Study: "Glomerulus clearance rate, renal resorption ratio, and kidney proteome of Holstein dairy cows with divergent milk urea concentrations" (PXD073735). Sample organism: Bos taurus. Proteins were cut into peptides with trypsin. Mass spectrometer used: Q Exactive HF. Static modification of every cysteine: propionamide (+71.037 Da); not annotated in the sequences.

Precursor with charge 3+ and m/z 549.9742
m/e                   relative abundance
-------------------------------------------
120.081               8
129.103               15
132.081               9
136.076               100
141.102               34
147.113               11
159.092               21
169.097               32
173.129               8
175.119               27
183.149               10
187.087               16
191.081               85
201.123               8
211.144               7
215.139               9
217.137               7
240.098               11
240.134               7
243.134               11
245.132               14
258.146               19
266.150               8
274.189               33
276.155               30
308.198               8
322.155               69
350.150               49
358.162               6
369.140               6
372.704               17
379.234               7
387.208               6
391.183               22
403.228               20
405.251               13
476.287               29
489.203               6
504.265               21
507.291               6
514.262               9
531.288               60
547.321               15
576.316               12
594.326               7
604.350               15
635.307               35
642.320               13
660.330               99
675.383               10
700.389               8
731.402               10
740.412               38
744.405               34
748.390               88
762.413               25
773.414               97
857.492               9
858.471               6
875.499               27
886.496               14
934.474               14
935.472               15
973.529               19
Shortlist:
#1 APPPIAQSLLEQEVR | 0.99
Modified residues: none | Calculated monoisotopic mass: 1646.8992 Da | Intensity explained: 57% | Bond coverage: 12 of 14 | Protein's organism: Bos taurus | Residues the ladder does not order: A1-P2, P4-I5
Matched peaks: 141.102 a2, 169.097 b2, 173.129 internal SL-CO, 175.119 y1, 183.149 internal PI-CO, 201.123 internal SL, 211.144 internal PI, 215.139 internal LE-CO, 243.134 internal LE, 266.150 b3, 274.189 y2, 308.198 internal PPI, 322.155 y5-NH3(2+), 379.234 internal PPIA, 387.208 y6(2+), 403.228 y3, 405.251 internal PPPI, 476.287 b5, 507.291 internal PPIAQ, 514.262 y4-NH3, 531.288 y4, 547.321 b6, 594.326 internal PPIAQS, 604.350 internal PPPIAQ, 642.320 y5-H2O, 660.330 y5, 675.383 b7, 731.402 y13-H2O(2+), 740.412 y13(2+), 744.405 b8-H2O, 762.413 b8, 773.414 y6, 857.492 b9-H2O, 858.471 b9-NH3, 875.499 b9, 886.496 y7, 973.529 y8